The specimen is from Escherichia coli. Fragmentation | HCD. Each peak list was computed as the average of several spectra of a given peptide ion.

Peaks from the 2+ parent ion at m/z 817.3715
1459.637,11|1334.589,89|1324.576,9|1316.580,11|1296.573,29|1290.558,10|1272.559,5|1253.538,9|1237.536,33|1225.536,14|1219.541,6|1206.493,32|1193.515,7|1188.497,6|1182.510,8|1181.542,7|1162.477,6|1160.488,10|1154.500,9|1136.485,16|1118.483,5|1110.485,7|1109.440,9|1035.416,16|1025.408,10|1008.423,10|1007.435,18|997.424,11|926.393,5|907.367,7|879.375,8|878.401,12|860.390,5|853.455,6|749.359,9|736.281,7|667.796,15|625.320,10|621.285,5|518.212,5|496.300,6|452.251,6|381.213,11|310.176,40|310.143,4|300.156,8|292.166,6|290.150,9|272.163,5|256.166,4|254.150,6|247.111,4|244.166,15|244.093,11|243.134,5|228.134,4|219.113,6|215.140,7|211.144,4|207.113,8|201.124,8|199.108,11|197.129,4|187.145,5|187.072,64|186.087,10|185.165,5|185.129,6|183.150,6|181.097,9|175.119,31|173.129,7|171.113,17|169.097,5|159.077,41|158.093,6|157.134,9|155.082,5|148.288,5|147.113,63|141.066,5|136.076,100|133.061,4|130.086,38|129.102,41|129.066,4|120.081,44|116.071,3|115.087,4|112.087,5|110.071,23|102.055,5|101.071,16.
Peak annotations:
immonium Q	101.071
immonium E	102.055
immonium F	120.081
y1-18	129.102
y1-17	130.086
immonium Y	136.076
y1	147.113
int AL-28	157.134
a2	159.077
int PT-28	171.113
int PT-18	181.097
int LP-28	183.150
int AL	185.129
b2	187.072
int PT	199.108
int LP	211.144
int FA	219.113
a3	272.163
int FAA	290.150
y2-18	292.166
b3	300.156
y2	310.176
y3	381.213
y4	452.251
y11^2+	667.796
int PTEEE[+21.9819]Q	736.281
y7-18	860.390
y7	878.401
a8	879.375
b8	907.367
y8	1007.435
y8 M+1	1008.423
b9	1035.416
y9-18	1118.483
y9	1136.485
a11	1225.536
y10	1237.536
b11	1253.538
a12	1296.573
y11-18	1316.580
b12	1324.576
y11	1334.589
Peptide matches:
1) DALPTEEEQFAAYK, carrying a sodium ion in place of a proton (+21.982 Da) at an undetermined site [near certain]
Source protein: Phosphoenolpyruvate-protein phosphotransferase (ptsI, P08839)
Protein positions: 305-318
Organism: Escherichia coli